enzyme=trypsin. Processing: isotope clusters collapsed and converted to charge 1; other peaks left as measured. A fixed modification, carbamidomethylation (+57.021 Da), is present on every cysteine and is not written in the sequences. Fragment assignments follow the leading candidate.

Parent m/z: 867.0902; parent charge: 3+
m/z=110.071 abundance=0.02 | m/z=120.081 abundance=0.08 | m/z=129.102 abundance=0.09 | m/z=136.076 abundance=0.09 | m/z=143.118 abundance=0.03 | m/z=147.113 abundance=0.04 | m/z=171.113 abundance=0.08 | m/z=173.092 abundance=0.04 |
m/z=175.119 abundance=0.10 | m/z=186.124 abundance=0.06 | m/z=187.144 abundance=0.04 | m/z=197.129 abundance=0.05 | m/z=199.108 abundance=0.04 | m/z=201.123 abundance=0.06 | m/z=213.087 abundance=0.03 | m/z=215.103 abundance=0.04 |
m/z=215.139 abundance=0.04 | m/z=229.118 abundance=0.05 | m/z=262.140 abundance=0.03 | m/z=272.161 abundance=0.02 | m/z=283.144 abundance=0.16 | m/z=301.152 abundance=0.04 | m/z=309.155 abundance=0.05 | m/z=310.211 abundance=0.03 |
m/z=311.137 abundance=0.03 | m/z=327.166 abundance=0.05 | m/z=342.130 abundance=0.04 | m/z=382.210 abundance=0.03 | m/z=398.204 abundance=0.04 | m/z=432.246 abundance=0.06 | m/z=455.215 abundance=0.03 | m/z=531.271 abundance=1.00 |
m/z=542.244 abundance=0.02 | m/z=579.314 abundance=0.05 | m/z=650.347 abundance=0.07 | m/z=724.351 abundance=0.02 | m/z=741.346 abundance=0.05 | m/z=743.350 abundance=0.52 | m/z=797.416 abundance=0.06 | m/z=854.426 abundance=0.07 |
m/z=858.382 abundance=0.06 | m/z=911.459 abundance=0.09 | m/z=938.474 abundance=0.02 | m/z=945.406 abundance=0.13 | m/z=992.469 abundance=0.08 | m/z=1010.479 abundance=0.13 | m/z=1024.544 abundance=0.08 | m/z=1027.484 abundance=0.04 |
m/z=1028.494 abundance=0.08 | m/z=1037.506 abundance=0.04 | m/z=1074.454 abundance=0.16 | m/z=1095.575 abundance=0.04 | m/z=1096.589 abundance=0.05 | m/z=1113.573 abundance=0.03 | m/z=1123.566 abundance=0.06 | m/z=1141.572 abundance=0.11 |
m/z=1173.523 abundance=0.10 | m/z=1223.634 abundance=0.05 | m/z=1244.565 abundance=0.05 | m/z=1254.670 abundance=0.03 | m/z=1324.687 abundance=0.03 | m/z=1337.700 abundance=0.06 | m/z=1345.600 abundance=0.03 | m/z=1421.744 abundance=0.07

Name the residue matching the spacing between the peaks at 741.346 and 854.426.
The interval measures 113.080 and matches leucine or isoleucine (L/I), residue mass 113.084.

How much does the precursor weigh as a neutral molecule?
2598.249 Da, from (m/z − 1.00728) × 3.

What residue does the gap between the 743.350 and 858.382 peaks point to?
Spacing 115.032 -> aspartate (D), residue mass 115.027.

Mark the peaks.
y(4)	531.271
y(6)	743.350
y(9)	1074.454
b(10)-H2O	1010.479
y(8)	945.406
b(11)	1141.572
y(1)	175.119
y(10)	1173.523
AV internal	171.113
b(10)	1028.494
b(8)	854.426
GK internal	186.124
y(7)	858.382
b(11)-H2O	1123.566
LS internal	201.123
b(13)-H2O	1337.700
LT-H2O internal	197.129
DL internal	229.118
b(7)	741.346
y(11)	1244.565
LT internal	215.139
TA internal	173.092
DGKP internal	398.204
LT-CO internal	187.144
PED internal	342.130
DGK internal	301.152
b(2)	215.103
a(11)	1113.573
AV-CO internal	143.118
y(12)	1345.600
b(4)-H2O	382.210
DP internal	213.087
PEDL internal	455.215
b(12)	1254.670
TAV internal	272.161
PEDLS internal	542.244

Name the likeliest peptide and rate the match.
VDGKPEDLSSLLTAVESDPDPCVR - 99%

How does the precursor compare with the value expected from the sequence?
We calculate m/z 867.0900, so the error is +0.2 ppm.

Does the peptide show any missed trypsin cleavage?
Missed sites: 0.

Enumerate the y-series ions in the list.
y1, y4, y6, y7, y8, y9, y10, y11 and y12.

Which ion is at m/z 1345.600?
The signal at m/z 1345.600 corresponds to y(12), namely the last 12 residues (TAVESDPDPCVR), charge 1+.